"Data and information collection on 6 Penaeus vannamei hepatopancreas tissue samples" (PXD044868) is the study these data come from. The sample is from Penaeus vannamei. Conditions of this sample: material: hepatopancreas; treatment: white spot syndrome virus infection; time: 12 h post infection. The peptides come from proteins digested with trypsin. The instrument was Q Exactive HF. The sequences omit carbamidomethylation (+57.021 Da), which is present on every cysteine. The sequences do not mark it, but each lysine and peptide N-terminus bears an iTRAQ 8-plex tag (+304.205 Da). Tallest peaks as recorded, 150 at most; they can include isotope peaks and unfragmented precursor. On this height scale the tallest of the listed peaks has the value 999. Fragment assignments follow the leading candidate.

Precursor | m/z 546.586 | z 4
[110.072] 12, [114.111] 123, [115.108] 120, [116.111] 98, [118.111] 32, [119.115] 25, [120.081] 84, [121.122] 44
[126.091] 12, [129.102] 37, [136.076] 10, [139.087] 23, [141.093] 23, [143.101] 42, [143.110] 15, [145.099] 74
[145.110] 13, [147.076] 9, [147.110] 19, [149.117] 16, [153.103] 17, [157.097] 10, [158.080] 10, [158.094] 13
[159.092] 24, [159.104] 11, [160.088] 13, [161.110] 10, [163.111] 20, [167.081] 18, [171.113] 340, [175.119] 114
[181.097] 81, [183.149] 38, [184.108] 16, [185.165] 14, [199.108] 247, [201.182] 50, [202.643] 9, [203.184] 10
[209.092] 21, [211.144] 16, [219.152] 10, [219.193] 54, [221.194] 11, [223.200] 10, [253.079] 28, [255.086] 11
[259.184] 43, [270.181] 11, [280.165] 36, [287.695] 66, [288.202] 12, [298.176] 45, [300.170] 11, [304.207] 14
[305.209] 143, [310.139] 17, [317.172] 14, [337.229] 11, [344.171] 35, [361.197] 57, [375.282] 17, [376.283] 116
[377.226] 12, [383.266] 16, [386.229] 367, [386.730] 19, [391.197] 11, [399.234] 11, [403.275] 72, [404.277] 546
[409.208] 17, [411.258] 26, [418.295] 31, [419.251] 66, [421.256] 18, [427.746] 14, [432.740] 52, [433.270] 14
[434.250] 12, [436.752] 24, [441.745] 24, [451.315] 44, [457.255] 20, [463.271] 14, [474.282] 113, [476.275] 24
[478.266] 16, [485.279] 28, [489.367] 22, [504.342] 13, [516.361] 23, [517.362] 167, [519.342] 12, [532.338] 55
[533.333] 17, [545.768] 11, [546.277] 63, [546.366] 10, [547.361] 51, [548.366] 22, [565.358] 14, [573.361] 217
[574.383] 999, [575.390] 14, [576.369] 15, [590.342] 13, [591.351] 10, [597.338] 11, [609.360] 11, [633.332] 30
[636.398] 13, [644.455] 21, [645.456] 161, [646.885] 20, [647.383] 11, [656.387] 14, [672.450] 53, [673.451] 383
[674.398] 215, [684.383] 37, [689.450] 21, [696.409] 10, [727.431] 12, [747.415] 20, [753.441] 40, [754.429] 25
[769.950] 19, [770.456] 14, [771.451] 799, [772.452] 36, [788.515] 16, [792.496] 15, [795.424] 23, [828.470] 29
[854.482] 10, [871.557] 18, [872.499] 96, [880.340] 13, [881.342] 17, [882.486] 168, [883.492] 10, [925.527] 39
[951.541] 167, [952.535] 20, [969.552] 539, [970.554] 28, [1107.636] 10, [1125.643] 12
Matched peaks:
mz,ion
114.11,reporter
115.11,reporter
116.11,reporter
118.11,reporter
119.12,reporter
121.12,reporter
158.09,y1-NH3
175.12,y1
317.17,y5++
419.25,b1
421.26,y3
504.34,a2
532.34,b2
590.34,y7++
633.33,y5
646.89,y8++
647.38,y8++ iso1
696.41,y9++
769.95,y10++
770.46,y10++ iso1
792.50,b4
Likeliest peptide: NILFVINKPDVFR, 90%
Modified residues: only the fixed ones
Chemical formula: C89[13C]14H167N25[15N]2O24
Calculated mass: 2182.3088 Da
Intensity explained: 9%
Bond coverage: 9 of 12
Protein: Nascent polypeptide-associated complex alpha (C7M84_020412, A0A3R7LXD0)
Organism: Penaeus vannamei
Residues whose order the peaks leave open: N7-K8, P9-D10, V11-F12